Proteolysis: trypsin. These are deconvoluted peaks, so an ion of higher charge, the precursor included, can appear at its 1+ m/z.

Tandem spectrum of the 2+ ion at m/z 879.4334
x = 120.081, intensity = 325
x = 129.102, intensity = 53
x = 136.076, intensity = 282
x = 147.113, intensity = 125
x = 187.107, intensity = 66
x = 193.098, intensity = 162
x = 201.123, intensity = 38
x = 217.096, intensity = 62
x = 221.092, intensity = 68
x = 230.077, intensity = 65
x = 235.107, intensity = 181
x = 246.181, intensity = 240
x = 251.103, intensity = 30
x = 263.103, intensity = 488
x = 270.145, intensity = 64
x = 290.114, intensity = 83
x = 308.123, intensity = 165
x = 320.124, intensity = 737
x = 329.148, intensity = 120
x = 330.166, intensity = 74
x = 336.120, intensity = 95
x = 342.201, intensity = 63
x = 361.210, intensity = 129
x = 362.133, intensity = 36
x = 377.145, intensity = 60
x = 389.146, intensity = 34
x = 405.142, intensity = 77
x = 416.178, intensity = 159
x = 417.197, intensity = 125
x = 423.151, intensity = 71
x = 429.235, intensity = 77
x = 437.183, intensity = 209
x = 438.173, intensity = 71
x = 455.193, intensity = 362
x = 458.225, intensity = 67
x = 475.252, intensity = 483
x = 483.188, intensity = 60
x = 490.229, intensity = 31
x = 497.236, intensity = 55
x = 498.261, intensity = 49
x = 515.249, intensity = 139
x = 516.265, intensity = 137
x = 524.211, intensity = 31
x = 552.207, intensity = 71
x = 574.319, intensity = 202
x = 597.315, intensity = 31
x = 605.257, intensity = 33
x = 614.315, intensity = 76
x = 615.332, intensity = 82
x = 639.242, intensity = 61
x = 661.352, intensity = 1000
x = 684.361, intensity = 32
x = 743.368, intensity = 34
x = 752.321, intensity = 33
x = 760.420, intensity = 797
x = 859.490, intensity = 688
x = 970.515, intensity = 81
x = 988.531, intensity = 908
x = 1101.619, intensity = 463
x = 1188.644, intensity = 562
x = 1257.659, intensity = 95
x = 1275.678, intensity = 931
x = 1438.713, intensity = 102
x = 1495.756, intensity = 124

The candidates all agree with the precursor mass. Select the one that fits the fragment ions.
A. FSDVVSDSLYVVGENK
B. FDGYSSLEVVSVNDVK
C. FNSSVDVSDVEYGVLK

B: FDGYSSLEVVSVNDVK. Series b and y, matched ions: 2 for A, 16 for B and 1 for C.

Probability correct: 99%
Assignments:
imm(F): 120.081
y1-H2O: 129.102
imm(Y): 136.076
y1: 147.113
VS internal: 187.107
GY-CO internal: 193.098
SL internal: 201.123
GY internal: 221.092
ND internal: 230.077
a2: 235.107
y2: 246.181
YS internal: 251.103
b2: 263.103
GYS-H2O internal: 290.114
GYS internal: 308.123
b3: 320.124
VND internal: 329.148
SLE internal: 330.166
DGY internal: 336.120
LEV internal: 342.201
y3: 361.210
SVND internal: 416.178
SSLE internal: 417.197
DGYS internal: 423.151
SLEV internal: 429.235
a4: 455.193
y4-NH3: 458.225
y4: 475.252
b4: 483.188
b5-H2O: 552.207
y5: 574.319
b6-H2O: 639.242
y6: 661.352
b7-H2O: 752.321
y7: 760.420
y8: 859.490
y9-H2O: 970.515
y9: 988.531
y10: 1101.619
y11: 1188.644
y12-H2O: 1257.659
y12: 1275.678
y14: 1495.756